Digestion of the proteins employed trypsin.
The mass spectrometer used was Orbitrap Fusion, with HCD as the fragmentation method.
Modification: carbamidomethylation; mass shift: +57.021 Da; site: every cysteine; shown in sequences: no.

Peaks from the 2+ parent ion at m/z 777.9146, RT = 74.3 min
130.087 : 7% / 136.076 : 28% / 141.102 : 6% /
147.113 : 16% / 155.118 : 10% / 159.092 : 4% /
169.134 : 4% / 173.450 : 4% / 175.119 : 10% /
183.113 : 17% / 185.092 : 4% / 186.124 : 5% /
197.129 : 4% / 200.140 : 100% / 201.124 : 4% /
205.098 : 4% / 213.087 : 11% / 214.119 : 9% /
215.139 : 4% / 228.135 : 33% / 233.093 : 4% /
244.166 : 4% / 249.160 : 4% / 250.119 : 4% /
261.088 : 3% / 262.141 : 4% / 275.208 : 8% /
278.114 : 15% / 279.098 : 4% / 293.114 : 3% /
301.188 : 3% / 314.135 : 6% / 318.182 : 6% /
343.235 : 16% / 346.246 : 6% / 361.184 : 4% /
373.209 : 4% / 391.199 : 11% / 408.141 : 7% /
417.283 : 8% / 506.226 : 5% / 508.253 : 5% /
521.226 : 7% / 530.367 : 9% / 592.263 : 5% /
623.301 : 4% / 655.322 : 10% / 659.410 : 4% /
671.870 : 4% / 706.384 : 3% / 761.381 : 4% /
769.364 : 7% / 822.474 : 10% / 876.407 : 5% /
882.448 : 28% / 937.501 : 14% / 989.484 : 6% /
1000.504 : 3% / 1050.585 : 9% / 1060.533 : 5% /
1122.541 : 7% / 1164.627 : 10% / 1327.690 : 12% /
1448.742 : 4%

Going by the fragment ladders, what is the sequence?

A neutral mass of 1553.815 Da follows from the precursor at m/z 777.9146 with charge 2+.

y ladder from the C-terminus, baseline water + proton = 19.018:
y1 147.113: +128.095 = K
y2 275.208: +128.095 = K
y3 346.246: +71.038 = A
y4 417.283: +71.037 = A
y5 530.367: +113.084 = L/I
y6 659.410: +129.043 = E
y7 822.474: +163.064 = Y
y8 937.501: +115.027 = D
y9 1050.585: +113.084 = L/I
y10 1164.627: +114.042 = N
y11 1327.690: +163.063 = Y
From the final y ion to the full peptide (MH+): 227.13 = maybe A + R, or L/I + N, or Q + V; order not shown

b series, N-terminal residue first, counted from a proton (1.007):
b2 228.135: +227.128 = maybe A + R, or L/I + N, or Q + V; order not shown
b3 391.199: +163.064 = Y

The steps fix (227.128 Da)YNLDYELAAKK, where a mass stands for residues that they leave open. L stands for leucine or isoleucine, which have the same mass.

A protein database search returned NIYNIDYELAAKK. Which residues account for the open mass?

NI accounts for the 227.128 gap (calc. 227.127).
Its calculated mass is 1553.809 Da, and the precursor gives 1553.815.

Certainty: 99%
Matched peaks: y1-NH3 130.087; imm. Y 136.076; y1 147.113; a2 200.140; b2 228.135; int(YN-CO) 250.119; y2 275.208; int(YN) 278.114; int(DY) 279.098; int(YE) 293.114; y3 346.246; b3 391.199; int(DYE) 408.141; y4 417.283; int(YNID) 506.226; int(IDYE) 521.226; y5 530.367; y6 659.410; y7 822.474; y8 937.501; y9 1050.585; y10 1164.627; y11 1327.690